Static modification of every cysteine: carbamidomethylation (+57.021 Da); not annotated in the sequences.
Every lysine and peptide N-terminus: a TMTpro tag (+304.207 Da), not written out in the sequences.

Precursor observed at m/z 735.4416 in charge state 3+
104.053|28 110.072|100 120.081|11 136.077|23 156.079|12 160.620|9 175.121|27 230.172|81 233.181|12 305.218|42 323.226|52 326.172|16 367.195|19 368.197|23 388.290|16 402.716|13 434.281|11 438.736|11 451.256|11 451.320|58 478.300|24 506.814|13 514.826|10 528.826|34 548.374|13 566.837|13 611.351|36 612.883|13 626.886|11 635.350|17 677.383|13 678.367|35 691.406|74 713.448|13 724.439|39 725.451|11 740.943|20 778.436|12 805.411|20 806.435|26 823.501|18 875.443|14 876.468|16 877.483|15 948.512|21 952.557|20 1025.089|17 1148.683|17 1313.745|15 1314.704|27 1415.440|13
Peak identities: 451.320 y_1, 611.351 y_2, 724.439 y_3, 823.501 y_4, 952.557 y_5, 1148.683 y_7, 478.300 b_3 2+, 528.826 b_4 2+, 626.886 b_6 2+, 691.406 b_7 2+, 740.943 b_8 2+, 877.483 b_10 2+, 326.172 internal-PVE, 104.053 imm(M), 305.218 tag ion
Candidates, best first:
* KMSTPVEVLCK (prob. 99%)
Modifications: only the fixed ones; Bonds covered: 7 of 10; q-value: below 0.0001; From protein: Casein kinase I isoform alpha (Csnk1a1, Q8BK63); Protein positions: 240-250; Organism: Mus musculus; Observed mass: 2203.303 Da

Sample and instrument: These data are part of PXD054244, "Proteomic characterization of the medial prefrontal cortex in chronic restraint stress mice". Sampled organism(s): Mus musculus. Proteins were proteolysed with trypsin. Measurements were performed with Orbitrap Fusion Lumos as the instrument.